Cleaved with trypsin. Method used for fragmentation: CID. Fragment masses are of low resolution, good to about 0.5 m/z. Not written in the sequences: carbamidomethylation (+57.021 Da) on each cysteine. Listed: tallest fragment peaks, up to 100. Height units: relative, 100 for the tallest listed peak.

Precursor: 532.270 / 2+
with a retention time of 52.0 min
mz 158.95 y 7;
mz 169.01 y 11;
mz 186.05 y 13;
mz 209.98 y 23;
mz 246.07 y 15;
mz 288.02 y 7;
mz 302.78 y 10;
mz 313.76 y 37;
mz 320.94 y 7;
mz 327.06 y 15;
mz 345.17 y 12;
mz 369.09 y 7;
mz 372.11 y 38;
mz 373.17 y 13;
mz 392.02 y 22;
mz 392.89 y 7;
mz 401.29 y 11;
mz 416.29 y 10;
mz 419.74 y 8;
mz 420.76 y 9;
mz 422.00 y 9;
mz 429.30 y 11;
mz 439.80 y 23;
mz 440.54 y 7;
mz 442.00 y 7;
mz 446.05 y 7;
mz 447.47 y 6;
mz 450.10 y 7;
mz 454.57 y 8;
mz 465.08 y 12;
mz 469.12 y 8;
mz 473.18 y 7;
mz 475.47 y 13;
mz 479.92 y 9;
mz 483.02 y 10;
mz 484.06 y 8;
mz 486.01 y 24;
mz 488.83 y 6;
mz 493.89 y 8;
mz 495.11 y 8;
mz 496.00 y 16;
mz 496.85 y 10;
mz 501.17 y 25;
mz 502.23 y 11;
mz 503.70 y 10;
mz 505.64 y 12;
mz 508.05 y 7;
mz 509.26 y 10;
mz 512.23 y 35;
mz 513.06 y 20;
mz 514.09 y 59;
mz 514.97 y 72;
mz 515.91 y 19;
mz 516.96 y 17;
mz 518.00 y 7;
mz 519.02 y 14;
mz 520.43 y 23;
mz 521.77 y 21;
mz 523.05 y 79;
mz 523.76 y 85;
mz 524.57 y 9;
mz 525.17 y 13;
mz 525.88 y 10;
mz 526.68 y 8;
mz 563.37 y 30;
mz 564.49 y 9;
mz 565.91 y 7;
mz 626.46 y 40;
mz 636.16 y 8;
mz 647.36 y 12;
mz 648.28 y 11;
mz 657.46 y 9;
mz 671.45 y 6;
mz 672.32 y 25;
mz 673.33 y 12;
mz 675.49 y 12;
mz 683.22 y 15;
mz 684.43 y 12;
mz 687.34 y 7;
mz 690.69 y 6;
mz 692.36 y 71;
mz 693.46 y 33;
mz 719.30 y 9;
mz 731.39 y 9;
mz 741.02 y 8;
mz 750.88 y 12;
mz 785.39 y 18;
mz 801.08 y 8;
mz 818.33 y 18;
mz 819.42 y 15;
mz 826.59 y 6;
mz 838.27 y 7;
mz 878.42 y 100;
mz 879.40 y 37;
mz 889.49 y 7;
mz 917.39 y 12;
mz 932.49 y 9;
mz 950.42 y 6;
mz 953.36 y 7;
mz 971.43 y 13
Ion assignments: 878.42 = y7, 523.05 = parent-H2O^2, 692.36 = y6, 372.11 = b3, 879.40 = y7 isotope, 693.46 = y6 isotope, 563.37 = y5, 501.17 = b4, 439.80 = y7^2, 818.33 = b7, 246.07 = y2, 373.17 = b3 isotope, 475.47 = y8^2, 186.05 = b2, 345.17 = y3, 502.23 = b4 isotope, 169.01 = b2-NH3, 416.29 = y4, 719.30 = b6, 564.49 = y5 isotope, 158.95 = imm W, 889.49 = b8, 473.18 = a4
Top candidate: NAWEFAVAR (99%)
Chemical formula: C49H70N14O13
Theoretical neutral mass: 1062.5247 Da
Matched intensity: 35%
Backbone bonds with an ion: 8 of 8
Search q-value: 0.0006